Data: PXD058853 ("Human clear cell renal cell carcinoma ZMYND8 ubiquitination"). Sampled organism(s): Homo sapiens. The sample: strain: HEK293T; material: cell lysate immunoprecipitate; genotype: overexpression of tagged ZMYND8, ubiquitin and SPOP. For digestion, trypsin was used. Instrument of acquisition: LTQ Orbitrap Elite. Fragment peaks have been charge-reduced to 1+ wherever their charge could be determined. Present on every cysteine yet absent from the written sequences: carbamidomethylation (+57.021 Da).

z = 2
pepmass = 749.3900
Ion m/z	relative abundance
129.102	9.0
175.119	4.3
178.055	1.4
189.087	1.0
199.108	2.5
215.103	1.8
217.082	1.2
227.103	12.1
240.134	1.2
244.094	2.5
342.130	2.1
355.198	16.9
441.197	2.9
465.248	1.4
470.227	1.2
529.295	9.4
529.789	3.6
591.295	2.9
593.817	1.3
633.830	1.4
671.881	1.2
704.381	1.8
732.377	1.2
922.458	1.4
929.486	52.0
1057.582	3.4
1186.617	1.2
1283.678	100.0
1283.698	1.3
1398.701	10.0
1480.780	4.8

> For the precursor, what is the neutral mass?
Neutral mass = 2 × (m/z − 1.00728) = 1496.765 Da.

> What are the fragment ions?
y1 +R = 175.119, y5 = 591.295, y6 +L = 704.381, y8 +PQ = 929.486, y8²⁺ = 465.248, y9 +K = 1057.582, y9²⁺ = 529.295, y10 +E = 1186.617, y10²⁺ = 593.817, y11 +P = 1283.678, y12 +D = 1398.701, b2 +VD = 215.103, b4 +PE = 441.197, y11-NH3²⁺ = 633.830, int PE-CO = 199.108, int PE = 227.103, int DPE = 342.130, int PEK = 355.198, int DPEK = 470.227

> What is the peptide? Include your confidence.
* VDPEKPQLGMIDR (prob. 99%)

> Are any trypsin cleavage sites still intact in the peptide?
Count: 0.